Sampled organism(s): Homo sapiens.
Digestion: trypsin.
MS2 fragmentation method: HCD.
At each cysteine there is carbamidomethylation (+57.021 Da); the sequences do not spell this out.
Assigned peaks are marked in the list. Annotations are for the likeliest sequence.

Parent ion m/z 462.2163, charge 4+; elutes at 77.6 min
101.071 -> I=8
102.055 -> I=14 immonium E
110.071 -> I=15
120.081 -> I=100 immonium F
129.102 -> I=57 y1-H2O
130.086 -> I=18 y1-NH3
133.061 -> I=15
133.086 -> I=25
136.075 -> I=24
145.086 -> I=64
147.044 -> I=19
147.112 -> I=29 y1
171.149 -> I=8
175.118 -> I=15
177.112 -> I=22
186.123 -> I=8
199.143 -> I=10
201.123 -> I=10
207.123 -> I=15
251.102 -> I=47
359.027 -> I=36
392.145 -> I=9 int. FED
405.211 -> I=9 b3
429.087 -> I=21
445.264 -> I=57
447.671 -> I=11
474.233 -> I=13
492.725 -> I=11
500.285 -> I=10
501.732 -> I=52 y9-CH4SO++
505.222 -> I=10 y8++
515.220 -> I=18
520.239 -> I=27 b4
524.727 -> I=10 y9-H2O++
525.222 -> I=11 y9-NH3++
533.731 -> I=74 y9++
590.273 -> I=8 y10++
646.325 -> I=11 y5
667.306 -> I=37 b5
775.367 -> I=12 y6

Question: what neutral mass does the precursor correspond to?
1844.836 Da, from (m/z − 1.00728) × 4.

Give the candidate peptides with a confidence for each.
KFEDFLGSM[Oxidation]ENNRDK
Chance of being right: 99%

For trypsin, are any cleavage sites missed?
Yes, 2: after K1 and R13.

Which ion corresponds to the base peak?
Peak m/z 120.081 -> immonium F: the immonium ion of phenylalanine.

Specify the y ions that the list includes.
y1, y5, y6, y8, y9 and y10.